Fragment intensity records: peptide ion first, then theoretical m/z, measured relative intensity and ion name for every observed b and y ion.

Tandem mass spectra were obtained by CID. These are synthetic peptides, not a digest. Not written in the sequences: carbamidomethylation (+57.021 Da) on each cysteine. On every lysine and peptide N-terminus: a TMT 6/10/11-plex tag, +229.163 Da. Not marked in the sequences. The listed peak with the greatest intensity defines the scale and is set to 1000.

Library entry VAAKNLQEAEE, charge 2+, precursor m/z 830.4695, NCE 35
756.943 / 1000 <b10++>
692.422 / 540 <b9++>
656.903 / 390 <b8++>
592.382 / 320 <b7++>
528.352 / 100 <b6++>
471.313 / 90 <b3+>
1331.700 / 80 <y10+>
329.239 / 70 <b1+>
1055.698 / 60 <b6+>
400.276 / 50 <b2+>
942.614 / 50 <b5+>
1183.756 / 40 <b7+>
1189.626 / 40 <y8+>
1260.663 / 40 <y9+>
605.241 / 20 <y5+>
718.325 / 20 <y6+>
666.354 / 10 <y10++>
1312.799 / 10 <b8+>

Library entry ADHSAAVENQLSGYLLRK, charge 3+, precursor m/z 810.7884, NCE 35
1008.065 / 1000 <y16++>
416.234 / 356 <b2+>
711.362 / 356 <b5+>
1065.662 / 254 <y7+>
782.399 / 237 <b6+>
939.536 / 220 <y15++>
775.449 / 203 <y11++>
896.020 / 169 <y14++>
376.276 / 153 <y1+>
860.501 / 119 <y13++>
978.630 / 119 <y6+>
1010.510 / 119 <b8+>
758.545 / 102 <y4+>
1028.045 / 102 <b17++>
626.810 / 85 <b10++>
881.468 / 85 <b7+>
391.703 / 68 <b6++>
645.461 / 68 <y3+>
683.352 / 68 <b11++>
356.185 / 51 <b5++>
553.293 / 51 <b3+>
562.780 / 51 <b9++>
589.877 / 51 <y8++>
640.325 / 51 <b4+>
755.378 / 51 <b13++>
824.983 / 51 <y12++>
1178.746 / 51 <y8+>
301.207 / 34 <b1+>
505.759 / 34 <b8++>
533.335 / 34 <y7++>
653.906 / 34 <y9++>
726.868 / 34 <b12++>
921.608 / 34 <y5+>
1124.553 / 34 <b9+>
1420.847 / 34 <y10+>
1549.890 / 34 <y11+>
441.238 / 17 <b7++>
489.819 / 17 <y6++>
532.377 / 17 <y2+>
893.452 / 17 <b15++>
949.994 / 17 <b16++>

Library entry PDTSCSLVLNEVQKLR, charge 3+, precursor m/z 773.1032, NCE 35
938.530 / 1000 <y14++>
442.250 / 404 <b2+>
764.475 / 289 <y11++>
1001.630 / 289 <y6+>
720.959 / 269 <y10++>
1072.095 / 269 <b15++>
1089.545 / 231 <b8+>
436.798 / 173 <y5++>
614.882 / 173 <y8++>
1115.673 / 173 <y7+>
872.588 / 154 <y5+>
888.006 / 154 <y13++>
990.476 / 154 <b7+>
1015.553 / 154 <b14++>
664.417 / 135 <y9++>
877.392 / 135 <b6+>
1228.757 / 135 <y8+>
996.043 / 115 <y15++>
645.461 / 96 <y3+>
1202.629 / 96 <b9+>
543.298 / 77 <b3+>
558.340 / 77 <y7++>
501.319 / 58 <y6++>
790.360 / 58 <b5+>
288.203 / 38 <y2+>
630.330 / 38 <b4+>
1316.672 / 38 <b10+>
1327.826 / 38 <y9+>
1445.714 / 38 <b11+>
844.490 / 19 <y12++>

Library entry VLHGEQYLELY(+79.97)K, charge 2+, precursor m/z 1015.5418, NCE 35
376.276 / 1000 <y1+>
974.516 / 900 <y5+>
732.389 / 770 <y3+>
1451.702 / 690 <y9+>
442.323 / 650 <b2+>
765.446 / 620 <b5+>
1298.694 / 620 <b9+>
1169.652 / 580 <b8+>
579.382 / 560 <b3+>
893.504 / 480 <b6+>
1056.568 / 460 <b7+>
1654.808 / 460 <b11+>
619.305 / 450 <y2+>
1588.761 / 430 <y10+>
1137.579 / 410 <y6+>
329.239 / 370 <b1+>
1411.778 / 300 <b10+>
794.884 / 290 <y10++>
636.403 / 280 <b4+>
861.432 / 220 <y4+>
851.426 / 180 <y11++>
1701.845 / 160 <y11+>
827.908 / 110 <b11++>
1394.681 / 110 <y8+>
697.844 / 100 <y8++>
706.393 / 60 <b10++>
447.256 / 50 <b6++>
585.329 / 40 <b8++>
649.851 / 40 <b9++>
726.355 / 40 <y9++>
528.787 / 30 <b7++>
1265.638 / 30 <y7+>
569.293 / 10 <y6++>

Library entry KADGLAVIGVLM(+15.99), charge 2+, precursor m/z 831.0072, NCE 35
691.942 / 1000 <b10++>
642.408 / 640 <b9++>
748.484 / 480 <b11++>
557.355 / 280 <b7++>
613.897 / 230 <b8++>
773.492 / 220 <b3+>
1113.703 / 170 <b7+>
1226.787 / 160 <b8+>
1382.877 / 110 <b10+>
507.821 / 80 <b6++>
1283.809 / 70 <b9+>
279.137 / 60 <y2+>
888.522 / 60 <y9+>
1014.635 / 60 <b6+>
548.311 / 50 <y5+>
647.380 / 40 <y6+>
718.417 / 40 <y7+>
587.428 / 30 <b1+>
943.598 / 30 <b5+>
435.227 / 20 <y4+>
658.465 / 20 <b2+>
1074.586 / 20 <y11+>
1495.961 / 20 <b11+>

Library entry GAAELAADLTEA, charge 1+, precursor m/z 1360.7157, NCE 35
928.494 / 1000 <b8+>
1271.668 / 910 <b11+>
1041.578 / 360 <b9+>
1142.625 / 320 <b10+>
742.430 / 280 <b6+>
813.467 / 250 <b7+>
671.393 / 220 <b5+>
558.308 / 210 <b4+>
429.266 / 30 <b3+>
1003.494 / 10 <y10+>

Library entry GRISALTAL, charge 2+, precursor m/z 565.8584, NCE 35
464.793 / 1000 <b7++>
500.311 / 800 <b8++>
443.293 / 590 <b2+>
414.269 / 230 <b6++>
556.377 / 190 <b3+>
827.530 / 180 <b6+>
928.578 / 120 <b7+>
357.727 / 100 <b5++>
714.446 / 60 <b5+>
999.615 / 60 <b8+>
304.187 / 50 <y3+>
203.139 / 40 <y2+>
322.208 / 40 <b4++>
643.409 / 20 <b4+>
287.192 / 10 <b1+>
844.525 / 10 <y8+>

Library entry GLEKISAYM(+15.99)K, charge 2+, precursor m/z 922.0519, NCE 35
844.444 / 1000 <y5+>
886.576 / 590 <b4+>
999.660 / 540 <b5+>
1320.793 / 380 <b8+>
376.276 / 360 <y1+>
657.896 / 300 <y7++>
757.412 / 290 <y4+>
1157.729 / 290 <b7+>
529.318 / 280 <b3+>
1086.692 / 260 <b6+>
778.960 / 200 <y9++>
957.528 / 190 <y6+>
579.368 / 140 <b7++>
686.374 / 130 <y3+>
660.900 / 100 <b8++>
1314.786 / 100 <y7+>
1467.828 / 100 <b9+>
400.276 / 90 <b2+>
523.311 / 80 <y2+>
734.418 / 70 <b9++>
500.334 / 50 <b5++>
722.418 / 40 <y8++>
287.192 / 30 <b1+>
479.267 / 20 <y6++>
1443.828 / 20 <y8+>
543.850 / 10 <b6++>

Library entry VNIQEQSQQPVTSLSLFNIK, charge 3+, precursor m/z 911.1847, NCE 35
750.471 / 1000 <y4+>
1284.675 / 1000 <b9+>
376.276 / 786 <y1+>
950.587 / 715 <y6+>
603.403 / 643 <y3+>
863.555 / 500 <y5+>
724.440 / 381 <y11++>
1156.616 / 357 <b8+>
941.525 / 333 <b6+>
489.360 / 310 <y2+>
684.424 / 262 <b4+>
896.014 / 262 <y14++>
788.469 / 238 <y12++>
813.467 / 238 <b5+>
960.044 / 191 <y15++>
1150.703 / 191 <y8+>
1251.751 / 191 <y9+>
852.498 / 167 <y13++>
1028.557 / 167 <b7+>
1063.671 / 143 <y7+>
1447.872 / 143 <y11+>
1480.796 / 143 <b11+>
556.366 / 119 <b3+>
626.379 / 119 <y9++>
1202.158 / 95 <y19++>
443.282 / 71 <b2+>
575.855 / 71 <y8++>
675.913 / 71 <y10++>
1088.594 / 71 <y17++>
329.239 / 48 <b1+>
1024.565 / 48 <y16++>
1145.136 / 48 <y18++>
1581.843 / 48 <b12+>
532.339 / 24 <y7++>
1575.931 / 24 <y12+>

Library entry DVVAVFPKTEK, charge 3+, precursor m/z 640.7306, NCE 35
530.842 / 1000 <y5++>
604.376 / 440 <y6++>
713.440 / 360 <b5+>
689.429 / 350 <y8++>
738.963 / 340 <y9++>
614.371 / 300 <b4+>
788.497 / 280 <y10++>
860.508 / 260 <b6+>
543.334 / 210 <b3+>
345.197 / 200 <b1+>
444.266 / 180 <b2+>
1060.677 / 170 <y5+>
653.910 / 140 <y7++>
376.276 / 120 <y1+>
657.913 / 120 <b8++>
772.958 / 120 <b10++>
606.366 / 110 <y3+>
505.318 / 50 <y2+>
1207.745 / 50 <y6+>
708.437 / 40 <b9++>
482.316 / 20 <y4++>
963.624 / 20 <y4+>
1306.813 / 10 <y7+>
1377.851 / 10 <y8+>

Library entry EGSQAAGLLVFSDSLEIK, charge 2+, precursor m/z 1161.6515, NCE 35
1056.589 / 1000 <b9+>
818.518 / 890 <y5+>
943.505 / 860 <b8+>
1504.785 / 530 <b13+>
1020.577 / 440 <y7+>
773.399 / 430 <b6+>
702.362 / 420 <b5+>
376.276 / 390 <y1+>
1379.798 / 390 <y10+>
1549.904 / 390 <y12+>
1266.714 / 380 <y9+>
489.360 / 330 <y2+>
830.421 / 330 <b7+>
933.545 / 230 <y6+>
1947.027 / 210 <b17+>
631.325 / 190 <b4+>
503.266 / 180 <b3+>
618.402 / 180 <y3+>
1833.943 / 170 <b16+>
1302.725 / 150 <b11+>
982.549 / 140 <y17++>
1389.758 / 130 <b12+>
1591.817 / 130 <b14+>
1620.941 / 130 <y13+>
1691.978 / 100 <y14+>
1167.646 / 90 <y8+>
359.213 / 60 <b1+>
810.974 / 40 <y13++>
690.403 / 30 <y10++>
731.486 / 30 <y4+>
846.493 / 30 <y14++>
954.038 / 30 <y16++>
1704.901 / 30 <b15+>
1964.090 / 30 <y17+>
633.861 / 20 <y9++>
910.522 / 20 <y15++>
416.234 / 10 <b2+>
775.456 / 10 <y12++>

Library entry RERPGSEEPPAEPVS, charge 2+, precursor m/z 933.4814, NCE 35
782.899 / 1000 <b12++>
696.356 / 710 <y7+>
1170.606 / 350 <b8+>
880.960 / 300 <b14++>
1041.474 / 280 <y10+>
718.378 / 170 <b11++>
912.521 / 110 <b6+>
831.426 / 100 <b13++>
585.807 / 80 <b8++>
671.415 / 80 <b3+>
1351.649 / 60 <y13+>
1195.548 / 50 <y12+>
386.271 / 40 <b1+>
515.314 / 40 <b2+>
599.304 / 30 <y6+>
634.333 / 30 <b9++>
682.860 / 30 <b10++>
825.399 / 30 <y8+>
302.171 / 20 <y3+>
1480.691 / 20 <y14+>
740.849 / 10 <y14++>

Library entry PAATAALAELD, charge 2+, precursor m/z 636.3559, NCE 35
570.345 / 1000 <b4+>
825.503 / 181 <b7+>
1025.583 / 169 <b9+>
896.540 / 120 <b8+>
447.209 / 108 <y4+>
712.419 / 96 <b6+>
376.171 / 72 <y3+>
247.129 / 60 <y2+>
560.293 / 60 <y5+>
469.297 / 36 <b3+>
702.367 / 36 <y7+>
803.415 / 24 <y8+>
874.452 / 24 <y9+>
641.382 / 12 <b5+>